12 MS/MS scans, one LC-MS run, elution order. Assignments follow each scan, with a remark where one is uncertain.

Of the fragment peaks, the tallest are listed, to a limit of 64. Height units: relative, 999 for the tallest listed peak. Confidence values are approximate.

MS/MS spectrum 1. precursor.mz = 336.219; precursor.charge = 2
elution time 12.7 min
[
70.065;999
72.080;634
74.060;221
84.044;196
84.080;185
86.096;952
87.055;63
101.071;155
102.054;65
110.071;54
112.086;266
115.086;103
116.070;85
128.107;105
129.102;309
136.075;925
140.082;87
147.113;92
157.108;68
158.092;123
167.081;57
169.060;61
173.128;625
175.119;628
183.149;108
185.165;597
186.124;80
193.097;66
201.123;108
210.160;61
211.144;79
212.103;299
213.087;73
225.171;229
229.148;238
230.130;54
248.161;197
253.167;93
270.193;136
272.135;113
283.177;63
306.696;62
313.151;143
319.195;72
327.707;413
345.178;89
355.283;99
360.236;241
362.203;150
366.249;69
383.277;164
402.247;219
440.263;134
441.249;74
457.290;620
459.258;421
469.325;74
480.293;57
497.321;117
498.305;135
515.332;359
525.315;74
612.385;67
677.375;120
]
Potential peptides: no peptide assigned

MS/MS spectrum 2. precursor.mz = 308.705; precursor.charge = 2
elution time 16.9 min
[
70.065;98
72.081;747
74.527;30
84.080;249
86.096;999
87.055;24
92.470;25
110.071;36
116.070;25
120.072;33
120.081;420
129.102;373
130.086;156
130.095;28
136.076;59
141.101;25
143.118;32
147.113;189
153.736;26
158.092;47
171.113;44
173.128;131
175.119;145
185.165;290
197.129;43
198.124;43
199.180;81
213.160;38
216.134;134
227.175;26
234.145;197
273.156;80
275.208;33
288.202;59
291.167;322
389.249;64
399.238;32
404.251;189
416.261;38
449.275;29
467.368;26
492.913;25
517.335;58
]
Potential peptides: unidentified

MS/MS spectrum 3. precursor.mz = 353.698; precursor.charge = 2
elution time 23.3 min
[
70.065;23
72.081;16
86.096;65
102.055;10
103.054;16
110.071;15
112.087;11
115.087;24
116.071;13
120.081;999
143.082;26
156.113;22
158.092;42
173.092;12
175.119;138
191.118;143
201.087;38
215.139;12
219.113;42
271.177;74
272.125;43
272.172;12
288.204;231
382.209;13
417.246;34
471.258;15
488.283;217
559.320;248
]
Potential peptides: no peptide assigned

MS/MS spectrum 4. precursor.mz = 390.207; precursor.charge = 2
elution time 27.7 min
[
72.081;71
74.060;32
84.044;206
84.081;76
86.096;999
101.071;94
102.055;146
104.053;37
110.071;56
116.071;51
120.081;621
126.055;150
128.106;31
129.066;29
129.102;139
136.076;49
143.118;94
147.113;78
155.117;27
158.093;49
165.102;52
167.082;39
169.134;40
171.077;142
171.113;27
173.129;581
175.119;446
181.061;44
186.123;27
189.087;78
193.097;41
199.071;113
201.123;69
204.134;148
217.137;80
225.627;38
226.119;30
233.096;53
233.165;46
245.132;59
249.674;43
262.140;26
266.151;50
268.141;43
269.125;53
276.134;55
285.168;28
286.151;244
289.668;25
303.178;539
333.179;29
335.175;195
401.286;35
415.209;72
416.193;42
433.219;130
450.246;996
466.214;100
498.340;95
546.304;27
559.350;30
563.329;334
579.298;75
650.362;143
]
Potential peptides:
1. TDGFALR [30%]
Peaks accounted for:
[
72.081;71 [none]
74.060;32 [a1]
84.044;206 [none]
84.081;76 [none]
86.096;999 [Imm-L/I]
101.071;94 [none]
102.055;146 [none]
104.053;37 [none]
110.071;56 [none]
116.071;51 [none]
120.081;621 [Imm-F]
126.055;150 [none]
128.106;31 [none]
129.066;29 [none]
129.102;139 [none]
136.076;49 [none]
143.118;94 [none]
147.113;78 [none]
155.117;27 [none]
158.093;49 [y1-NH3]
165.102;52 [none]
167.082;39 [none]
169.134;40 [none]
171.077;142 [none]
171.113;27 [none]
173.129;581 [none]
175.119;446 [y1]
181.061;44 [none]
186.123;27 [none]
189.087;78 [a2]
193.097;41 [none]
199.071;113 [b2-H2O]
201.123;69 [none]
204.134;148 [none]
217.137;80 [none]
225.627;38 [none]
226.119;30 [none]
233.096;53 [none]
233.165;46 [none]
245.132;59 [none]
249.674;43 [none]
262.140;26 [none]
266.151;50 [none]
268.141;43 [none]
269.125;53 [none]
276.134;55 [int GFA]
285.168;28 [none]
286.151;244 [none]
289.668;25 [none]
303.178;539 [none]
333.179;29 [none]
335.175;195 [none]
401.286;35 [none]
415.209;72 [none]
416.193;42 [none]
433.219;130 [none]
450.246;996 [none]
466.214;100 [none]
498.340;95 [none]
546.304;27 [y5-NH3]
559.350;30 [none]
563.329;334 [y5]
579.298;75 [none]
650.362;143 [none]
]

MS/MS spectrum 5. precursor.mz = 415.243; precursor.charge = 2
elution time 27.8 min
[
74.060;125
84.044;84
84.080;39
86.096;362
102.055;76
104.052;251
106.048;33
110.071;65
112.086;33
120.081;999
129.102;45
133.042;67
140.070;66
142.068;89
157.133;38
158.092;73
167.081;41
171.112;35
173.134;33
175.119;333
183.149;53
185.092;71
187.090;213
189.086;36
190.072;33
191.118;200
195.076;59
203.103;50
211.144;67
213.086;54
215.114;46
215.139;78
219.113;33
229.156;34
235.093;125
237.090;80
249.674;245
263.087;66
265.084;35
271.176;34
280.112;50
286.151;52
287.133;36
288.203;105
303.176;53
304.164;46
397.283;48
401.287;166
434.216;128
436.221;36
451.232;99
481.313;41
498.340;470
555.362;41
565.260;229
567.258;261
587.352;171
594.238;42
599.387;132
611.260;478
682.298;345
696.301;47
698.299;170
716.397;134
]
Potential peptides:
1. ETTPLLR [90%]
Protein match: MIF4G domain-containing protein (TGME49_254940, S8GIF7)
Peaks accounted for:
[
74.060;125 [Imm-T]
84.044;84 [Imm-E-H2O]
84.080;39 [none]
86.096;362 [Imm-L/I]
102.055;76 [a1]
104.052;251 [none]
106.048;33 [none]
110.071;65 [none]
112.086;33 [Imm-R-NH3]
120.081;999 [none]
129.102;45 [none]
133.042;67 [none]
140.070;66 [none]
142.068;89 [none]
157.133;38 [none]
158.092;73 [y1-NH3]
167.081;41 [none]
171.112;35 [none]
173.134;33 [none]
175.119;333 [y1]
183.149;53 [none]
185.092;71 [none]
187.090;213 [none]
189.086;36 [none]
190.072;33 [none]
191.118;200 [none]
195.076;59 [none]
203.103;50 [a2]
211.144;67 [none]
213.086;54 [b2-H2O]
215.114;46 [none]
215.139;78 [none]
219.113;33 [none]
229.156;34 [none]
235.093;125 [none]
237.090;80 [none]
249.674;245 [y4 2+]
263.087;66 [none]
265.084;35 [none]
271.176;34 [y2-NH3]
280.112;50 [none]
286.151;52 [none]
287.133;36 [none]
288.203;105 [y2]
303.176;53 [none]
304.164;46 [none]
397.283;48 [none]
401.287;166 [y3]
434.216;128 [none]
436.221;36 [none]
451.232;99 [none]
481.313;41 [y4-NH3]
498.340;470 [y4]
555.362;41 [none]
565.260;229 [none]
567.258;261 [none]
587.352;171 [none]
594.238;42 [none]
599.387;132 [y5]
611.260;478 [none]
682.298;345 [none]
696.301;47 [none]
698.299;170 [none]
716.397;134 [none]
]
Likely also present: MMMMAGR/2 at m/z 414.17, with b2 263.087, y3 303.176, y4 434.216, y5 565.260, y6 696.301

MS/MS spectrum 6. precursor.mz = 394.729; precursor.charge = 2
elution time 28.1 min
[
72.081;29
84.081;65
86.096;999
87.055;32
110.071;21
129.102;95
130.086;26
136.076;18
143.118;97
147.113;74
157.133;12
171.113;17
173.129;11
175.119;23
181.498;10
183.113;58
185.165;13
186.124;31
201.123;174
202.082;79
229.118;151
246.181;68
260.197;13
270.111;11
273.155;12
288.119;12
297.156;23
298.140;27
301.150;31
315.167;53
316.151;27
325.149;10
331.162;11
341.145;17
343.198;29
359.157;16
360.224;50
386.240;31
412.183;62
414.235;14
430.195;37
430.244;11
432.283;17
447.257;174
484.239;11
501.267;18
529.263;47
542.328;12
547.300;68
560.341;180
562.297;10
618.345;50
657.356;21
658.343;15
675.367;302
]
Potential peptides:
1. DILSNVK [80%]
2. IDLSNVK [5%]
The order of two neighbouring residues is in doubt.
Peaks accounted for under the best match:
[
72.081;29 [Imm-V]
84.081;65 [Imm-K-NH3]
86.096;999 [Imm-L/I]
87.055;32 [Imm-N]
110.071;21 [none]
129.102;95 [y1-H2O]
130.086;26 [y1-NH3]
136.076;18 [none]
143.118;97 [none]
147.113;74 [y1]
157.133;12 [none]
171.113;17 [none]
173.129;11 [none]
175.119;23 [none]
181.498;10 [none]
183.113;58 [none]
185.165;13 [none]
186.124;31 [none]
201.123;174 [a2]
202.082;79 [int SN]
229.118;151 [b2]
246.181;68 [y2]
260.197;13 [none]
270.111;11 [none]
273.155;12 [none]
288.119;12 [none]
297.156;23 [int LSN-H2O]
298.140;27 [none]
301.150;31 [int SNV]
315.167;53 [int LSN]
316.151;27 [none]
325.149;10 [none]
331.162;11 [none]
341.145;17 [none]
343.198;29 [y3-NH3]
359.157;16 [none]
360.224;50 [y3]
386.240;31 [none]
412.183;62 [none]
414.235;14 [int LSNV]
430.195;37 [none]
430.244;11 [none]
432.283;17 [none]
447.257;174 [y4]
484.239;11 [none]
501.267;18 [none]
529.263;47 [none]
542.328;12 [y5-H2O]
547.300;68 [none]
560.341;180 [y5]
562.297;10 [none]
618.345;50 [none]
657.356;21 [none]
658.343;15 [none]
675.367;302 [none]
]

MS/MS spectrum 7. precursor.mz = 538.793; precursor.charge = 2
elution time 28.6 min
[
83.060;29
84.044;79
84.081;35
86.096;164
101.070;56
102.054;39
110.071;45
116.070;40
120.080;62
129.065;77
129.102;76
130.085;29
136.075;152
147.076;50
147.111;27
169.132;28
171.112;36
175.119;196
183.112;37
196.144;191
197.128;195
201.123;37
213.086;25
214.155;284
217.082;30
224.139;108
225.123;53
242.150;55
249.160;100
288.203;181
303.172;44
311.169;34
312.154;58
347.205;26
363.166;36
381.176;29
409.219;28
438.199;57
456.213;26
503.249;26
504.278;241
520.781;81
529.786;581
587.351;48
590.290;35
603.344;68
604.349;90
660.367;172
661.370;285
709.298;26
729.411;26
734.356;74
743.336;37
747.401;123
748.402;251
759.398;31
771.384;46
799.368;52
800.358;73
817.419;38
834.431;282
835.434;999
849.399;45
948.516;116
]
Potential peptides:
1. QLSTVSQWK [60%]
Peaks accounted for:
[
83.060;29 [none]
84.044;79 [Imm-Q-NH3]
84.081;35 [Imm-K-NH3]
86.096;164 [Imm-L/I]
101.070;56 [a1]
102.054;39 [none]
110.071;45 [none]
116.070;40 [none]
120.080;62 [none]
129.065;77 [none]
129.102;76 [y1-H2O]
130.085;29 [y1-NH3]
136.075;152 [none]
147.076;50 [none]
147.111;27 [y1]
169.132;28 [none]
171.112;36 [none]
175.119;196 [none]
183.112;37 [int LS-H2O]
196.144;191 [none]
197.128;195 [none]
201.123;37 [int LS]
213.086;25 [none]
214.155;284 [a2]
217.082;30 [none]
224.139;108 [b2-H2O]
225.123;53 [b2-NH3]
242.150;55 [b2]
249.160;100 [none]
288.203;181 [none]
303.172;44 [none]
311.169;34 [b3-H2O]
312.154;58 [b3-NH3]
347.205;26 [none]
363.166;36 [none]
381.176;29 [none]
409.219;28 [y7-H2O 2+]
438.199;57 [none]
456.213;26 [none]
503.249;26 [none]
504.278;241 [none]
520.781;81 [none]
529.786;581 [parent-H2O 2+]
587.351;48 [none]
590.290;35 [none]
603.344;68 [none]
604.349;90 [none]
660.367;172 [none]
661.370;285 [none]
709.298;26 [none]
729.411;26 [none]
734.356;74 [none]
743.336;37 [none]
747.401;123 [none]
748.402;251 [y6]
759.398;31 [none]
771.384;46 [none]
799.368;52 [none]
800.358;73 [none]
817.419;38 [y7-H2O]
834.431;282 [none]
835.434;999 [y7]
849.399;45 [none]
948.516;116 [y8]
]

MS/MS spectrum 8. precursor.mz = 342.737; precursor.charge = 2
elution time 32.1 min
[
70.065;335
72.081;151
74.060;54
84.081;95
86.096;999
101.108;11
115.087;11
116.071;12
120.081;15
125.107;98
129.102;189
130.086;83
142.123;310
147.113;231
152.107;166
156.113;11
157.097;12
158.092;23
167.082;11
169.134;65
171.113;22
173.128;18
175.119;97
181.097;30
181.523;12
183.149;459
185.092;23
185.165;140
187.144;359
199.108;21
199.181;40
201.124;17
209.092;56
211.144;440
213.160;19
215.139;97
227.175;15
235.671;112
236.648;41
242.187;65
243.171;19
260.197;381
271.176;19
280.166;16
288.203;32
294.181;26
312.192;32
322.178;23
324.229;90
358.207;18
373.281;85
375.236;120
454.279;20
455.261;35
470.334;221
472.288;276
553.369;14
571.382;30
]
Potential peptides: unidentified

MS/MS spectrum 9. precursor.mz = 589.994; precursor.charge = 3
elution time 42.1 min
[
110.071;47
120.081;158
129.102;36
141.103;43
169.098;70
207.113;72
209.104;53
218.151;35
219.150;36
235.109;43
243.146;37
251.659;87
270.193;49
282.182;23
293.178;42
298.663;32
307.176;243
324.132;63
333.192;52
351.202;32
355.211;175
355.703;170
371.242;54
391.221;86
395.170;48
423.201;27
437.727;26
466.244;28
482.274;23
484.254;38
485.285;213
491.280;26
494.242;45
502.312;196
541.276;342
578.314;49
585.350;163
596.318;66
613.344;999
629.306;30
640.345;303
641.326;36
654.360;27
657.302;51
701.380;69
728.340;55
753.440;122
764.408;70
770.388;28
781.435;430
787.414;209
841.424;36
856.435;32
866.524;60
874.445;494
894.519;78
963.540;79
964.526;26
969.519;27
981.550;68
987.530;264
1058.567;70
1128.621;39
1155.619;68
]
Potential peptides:
1. RLTNQPALSFVGEHAK [90%]
Peaks accounted for:
[
110.071;47 [Imm-H]
120.081;158 [Imm-F]
129.102;36 [y1-H2O]
141.103;43 [int PA-CO]
169.098;70 [int PA]
207.113;72 [int SF-CO]
209.104;53 [int HA]
218.151;35 [y2]
219.150;36 [none]
235.109;43 [int SF]
243.146;37 [b4 2+]
251.659;87 [none]
270.193;49 [b2]
282.182;23 [int PAL]
293.178;42 [none]
298.663;32 [b5-NH3 2+]
307.176;243 [b5 2+]
324.132;63 [int GEH]
333.192;52 [none]
351.202;32 [none]
355.211;175 [y3]
355.703;170 [b6 2+]
371.242;54 [b3]
391.221;86 [b7 2+]
395.170;48 [int GEHA]
423.201;27 [int VGEH]
437.727;26 [y8 2+]
466.244;28 [y4-H2O]
482.274;23 [b9-H2O 2+]
484.254;38 [y4]
485.285;213 [b4]
491.280;26 [b9 2+]
494.242;45 [none]
502.312;196 [none]
541.276;342 [y5]
578.314;49 [y11 2+]
585.350;163 [a5]
596.318;66 [b5-NH3]
613.344;999 [b5]
629.306;30 [none]
640.345;303 [y6]
641.326;36 [none]
654.360;27 [none]
657.302;51 [none]
701.380;69 [none]
728.340;55 [none]
753.440;122 [a7]
764.408;70 [b7-NH3]
770.388;28 [y7-NH3]
781.435;430 [b7]
787.414;209 [y7]
841.424;36 [none]
856.435;32 [y8-H2O]
866.524;60 [a8]
874.445;494 [y8]
894.519;78 [b8]
963.540;79 [b9-H2O]
964.526;26 [b9-NH3]
969.519;27 [y9-H2O]
981.550;68 [b9]
987.530;264 [y9]
1058.567;70 [y10]
1128.621;39 [b10]
1155.619;68 [y11]
]

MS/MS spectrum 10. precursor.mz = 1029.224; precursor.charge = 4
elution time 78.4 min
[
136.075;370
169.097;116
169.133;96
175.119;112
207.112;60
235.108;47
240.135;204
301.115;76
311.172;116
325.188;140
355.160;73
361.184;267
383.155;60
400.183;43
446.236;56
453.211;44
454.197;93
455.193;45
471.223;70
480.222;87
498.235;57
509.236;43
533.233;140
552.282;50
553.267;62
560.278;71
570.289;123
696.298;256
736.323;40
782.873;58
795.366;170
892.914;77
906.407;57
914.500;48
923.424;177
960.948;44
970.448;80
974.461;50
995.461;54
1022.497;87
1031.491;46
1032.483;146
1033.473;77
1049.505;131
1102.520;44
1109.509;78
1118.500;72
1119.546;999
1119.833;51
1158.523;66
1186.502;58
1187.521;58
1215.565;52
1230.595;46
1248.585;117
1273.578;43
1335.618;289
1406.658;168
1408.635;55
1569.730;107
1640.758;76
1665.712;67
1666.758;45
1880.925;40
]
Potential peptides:
1. QGDVAVPSHGTPPGYTYGYASEPAAAYASEPVQVYGDGER [99%]
Protein match: Uncharacterized protein (TGME49_221870, S8GJI9)
Peaks accounted for:
[
136.075;370 [Imm-Y]
169.097;116 [int PA]
169.133;96 [none]
175.119;112 [y1]
207.112;60 [int YA-CO]
235.108;47 [int YA]
240.135;204 [int PAA]
301.115;76 [b3]
311.172;116 [int PAAA]
325.188;140 [int PVQ]
355.160;73 [none]
361.184;267 [y3]
383.155;60 [b4-NH3]
400.183;43 [b4]
446.236;56 [none]
453.211;44 [b5-H2O]
454.197;93 [b5-NH3]
455.193;45 [int YGYA]
471.223;70 [b5]
480.222;87 [int PSHGT]
498.235;57 [none]
509.236;43 [none]
533.233;140 [y5]
552.282;50 [b6-H2O]
553.267;62 [b6-NH3]
560.278;71 [y10 2+]
570.289;123 [b6]
696.298;256 [y6]
736.323;40 [none]
782.873;58 [b16 2+]
795.366;170 [y7]
892.914;77 [b18 2+]
906.407;57 [y8-NH3]
914.500;48 [none]
923.424;177 [y8]
960.948;44 [none]
970.448;80 [none]
974.461;50 [none]
995.461;54 [none]
1022.497;87 [y9]
1031.491;46 [b11-H2O]
1032.483;146 [b11-NH3]
1033.473;77 [none]
1049.505;131 [b11]
1102.520;44 [y10-NH3]
1109.509;78 [none]
1118.500;72 [none]
1119.546;999 [y10]
1119.833;51 [none]
1158.523;66 [none]
1186.502;58 [none]
1187.521;58 [none]
1215.565;52 [none]
1230.595;46 [none]
1248.585;117 [y11]
1273.578;43 [none]
1335.618;289 [y12]
1406.658;168 [y13]
1408.635;55 [none]
1569.730;107 [y14]
1640.758;76 [y15]
1665.712;67 [none]
1666.758;45 [none]
1880.925;40 [none]
]

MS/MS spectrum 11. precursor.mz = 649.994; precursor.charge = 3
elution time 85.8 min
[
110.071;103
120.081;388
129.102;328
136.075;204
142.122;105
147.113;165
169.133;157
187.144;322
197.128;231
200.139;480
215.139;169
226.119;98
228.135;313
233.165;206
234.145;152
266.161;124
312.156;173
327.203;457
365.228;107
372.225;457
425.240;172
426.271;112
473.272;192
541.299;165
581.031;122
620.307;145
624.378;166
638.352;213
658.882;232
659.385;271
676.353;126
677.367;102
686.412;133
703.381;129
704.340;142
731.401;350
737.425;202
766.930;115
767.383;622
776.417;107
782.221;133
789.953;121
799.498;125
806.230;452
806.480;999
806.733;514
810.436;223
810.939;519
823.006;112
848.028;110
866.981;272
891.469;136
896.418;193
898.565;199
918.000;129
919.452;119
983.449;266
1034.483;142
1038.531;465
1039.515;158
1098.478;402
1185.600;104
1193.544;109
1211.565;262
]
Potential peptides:
1. NLVVDPVLDSEFM(ox)TPQK [99%]
Protein match: Dense granule protein GRA12 (TGME49_275860, S8GJ92)
Peaks accounted for:
[
110.071;103 [none]
120.081;388 [Imm-F]
129.102;328 [y1-H2O]
136.075;204 [none]
142.122;105 [none]
147.113;165 [y1]
169.133;157 [none]
187.144;322 [none]
197.128;231 [none]
200.139;480 [a2]
215.139;169 [none]
226.119;98 [none]
228.135;313 [b2]
233.165;206 [none]
234.145;152 [none]
266.161;124 [none]
312.156;173 [int VDP]
327.203;457 [b3]
365.228;107 [none]
372.225;457 [y3]
425.240;172 [int DPVL]
426.271;112 [b4]
473.272;192 [y4]
541.299;165 [b5]
581.031;122 [none]
620.307;145 [y5]
624.378;166 [none]
638.352;213 [b6]
658.882;232 [none]
659.385;271 [none]
676.353;126 [none]
677.367;102 [none]
686.412;133 [none]
703.381;129 [y6-CH4SO]
704.340;142 [y12 2+]
731.401;350 [none]
737.425;202 [b7]
766.930;115 [none]
767.383;622 [y6]
776.417;107 [none]
782.221;133 [none]
789.953;121 [none]
799.498;125 [none]
806.230;452 [none]
806.480;999 [none]
806.733;514 [none]
810.436;223 [none]
810.939;519 [none]
823.006;112 [none]
848.028;110 [none]
866.981;272 [none]
891.469;136 [none]
896.418;193 [y7]
898.565;199 [none]
918.000;129 [none]
919.452;119 [y8-CH4SO]
983.449;266 [y8]
1034.483;142 [y9-CH4SO]
1038.531;465 [none]
1039.515;158 [none]
1098.478;402 [y9]
1185.600;104 [none]
1193.544;109 [y10-H2O]
1211.565;262 [y10]
]

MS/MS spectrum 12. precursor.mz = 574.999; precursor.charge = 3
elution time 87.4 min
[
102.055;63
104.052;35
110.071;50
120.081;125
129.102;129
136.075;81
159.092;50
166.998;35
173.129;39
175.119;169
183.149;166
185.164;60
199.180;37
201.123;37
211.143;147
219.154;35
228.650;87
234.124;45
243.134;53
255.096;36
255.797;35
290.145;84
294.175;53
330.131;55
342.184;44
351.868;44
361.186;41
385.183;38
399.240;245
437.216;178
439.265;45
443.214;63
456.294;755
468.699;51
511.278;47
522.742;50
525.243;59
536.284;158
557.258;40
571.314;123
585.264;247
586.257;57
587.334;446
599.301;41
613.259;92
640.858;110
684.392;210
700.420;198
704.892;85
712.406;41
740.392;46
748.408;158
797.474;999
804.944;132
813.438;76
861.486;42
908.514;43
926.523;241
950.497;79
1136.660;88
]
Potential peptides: none found

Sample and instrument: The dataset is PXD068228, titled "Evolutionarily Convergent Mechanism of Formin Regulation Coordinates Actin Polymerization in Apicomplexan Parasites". Sampled organism(s): Toxoplasma gondii ME49. Recorded for this sample: strain: ME49; extract: in-gel tryptic digest. The enzyme used for digestion was trypsin. Data acquired on Orbitrap Eclipse.